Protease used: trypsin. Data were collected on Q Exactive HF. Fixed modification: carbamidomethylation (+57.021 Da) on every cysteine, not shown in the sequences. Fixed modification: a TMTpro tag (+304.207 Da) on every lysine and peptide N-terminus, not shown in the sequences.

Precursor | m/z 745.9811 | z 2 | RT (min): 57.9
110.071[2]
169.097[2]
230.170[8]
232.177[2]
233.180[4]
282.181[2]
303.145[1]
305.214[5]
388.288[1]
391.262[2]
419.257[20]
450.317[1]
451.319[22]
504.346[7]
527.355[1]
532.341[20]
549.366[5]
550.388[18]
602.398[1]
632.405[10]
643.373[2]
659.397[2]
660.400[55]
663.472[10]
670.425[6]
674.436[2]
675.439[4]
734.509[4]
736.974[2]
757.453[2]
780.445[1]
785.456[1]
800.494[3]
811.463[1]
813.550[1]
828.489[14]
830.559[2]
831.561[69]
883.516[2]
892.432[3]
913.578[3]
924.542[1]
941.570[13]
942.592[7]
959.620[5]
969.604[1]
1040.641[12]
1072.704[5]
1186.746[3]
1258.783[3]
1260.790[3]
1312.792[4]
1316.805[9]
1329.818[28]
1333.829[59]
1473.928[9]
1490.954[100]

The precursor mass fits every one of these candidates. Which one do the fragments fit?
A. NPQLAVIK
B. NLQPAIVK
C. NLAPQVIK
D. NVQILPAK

B: NLQPAIVK. Match counts for b and y ions: 8 for A, 14 for B, 8 for C and 5 for D.

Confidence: 99%
Fragment assignments:
  169.097 int PA
  282.181 int PAI
  305.214 whole tag
  391.262 a1
  419.257 b1
  451.319 y1
  504.346 a2
  532.341 b2
  550.388 y2
  632.405 a3
  643.373 b3-NH3
  660.400 b3
  663.472 y3
  734.509 y4
  736.974 precursor-H2O^2
  757.453 b4
  800.494 a5
  811.463 b5-NH3
  828.489 b5
  831.561 y5
  913.578 a6
  924.542 b6-NH3
  941.570 b6
  942.592 y6-NH3
  959.620 y6
  1040.641 b7
  1072.704 y7
  1490.954 precursor